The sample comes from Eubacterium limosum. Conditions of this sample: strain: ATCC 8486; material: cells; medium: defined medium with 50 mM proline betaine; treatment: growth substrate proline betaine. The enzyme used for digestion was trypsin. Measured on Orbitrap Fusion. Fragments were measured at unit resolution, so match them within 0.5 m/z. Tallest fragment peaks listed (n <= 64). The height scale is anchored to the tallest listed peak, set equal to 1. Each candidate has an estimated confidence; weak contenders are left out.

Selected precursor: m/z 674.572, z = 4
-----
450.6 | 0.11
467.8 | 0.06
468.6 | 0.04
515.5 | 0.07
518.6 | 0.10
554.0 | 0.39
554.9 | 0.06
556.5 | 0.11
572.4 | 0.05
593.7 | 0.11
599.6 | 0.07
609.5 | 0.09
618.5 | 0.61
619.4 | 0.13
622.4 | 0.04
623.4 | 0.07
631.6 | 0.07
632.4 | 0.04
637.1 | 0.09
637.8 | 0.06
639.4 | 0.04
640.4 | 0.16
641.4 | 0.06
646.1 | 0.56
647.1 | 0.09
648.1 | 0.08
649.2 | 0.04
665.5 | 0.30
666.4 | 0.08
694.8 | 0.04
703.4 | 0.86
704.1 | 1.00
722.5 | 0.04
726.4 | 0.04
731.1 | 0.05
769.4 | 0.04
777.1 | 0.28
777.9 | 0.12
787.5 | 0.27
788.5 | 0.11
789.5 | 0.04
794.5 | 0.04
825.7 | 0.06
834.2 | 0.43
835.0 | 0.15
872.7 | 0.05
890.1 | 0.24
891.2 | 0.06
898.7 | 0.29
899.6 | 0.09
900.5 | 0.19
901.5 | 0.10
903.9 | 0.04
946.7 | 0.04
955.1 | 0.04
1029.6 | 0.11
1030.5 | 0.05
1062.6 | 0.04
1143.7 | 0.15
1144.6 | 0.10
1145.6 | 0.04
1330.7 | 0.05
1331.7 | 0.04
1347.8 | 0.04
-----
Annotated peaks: 726.4 (y6); 467.8 (y8++); 554.0 (y10++); 618.5 (y11++); 703.4 (y13++); 777.1 (y14++); 518.6 (y14+++); 834.2 (y15++); 556.5 (y15+++); 898.7 (y16++); 955.1 (y17++); 640.4 (b7); 787.5 (b8); 900.5 (b9); 1029.6 (b10); 1143.7 (b11); 646.1 (b12++); 1347.8 (b13); 731.1 (b14++); 622.4 (b7-H2O); 769.4 (b8-H2O); 665.5 (b13-H2O++); 450.6 (y12+++ or b9++); 637.1 (y17+++ or b12-H2O++); 641.4 (b7 isotope); 788.5 (b8 isotope); 901.5 (b9 isotope); 1030.5 (b10 isotope); 1144.6 (b11 isotope)
Call: TPVGEGVFIENFGLEGDAHGGNWHR (prob. 0.90)
Chemical formula: C120H171N35O37; Monoisotopic mass: 2694.2575 Da; Share of listed intensity explained: 63%; Bonds covered: 11 of 24; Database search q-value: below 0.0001; Protein match: MOSC domain-containing protein (B2M23_10920, A0AAC9QUQ1); Residues: 19-43; Species: Eubacterium limosum; Neutral mass: 2694.259 Da; Residues the ladder does not order: T1-V7, G16-D17, A18-H19, G20-R25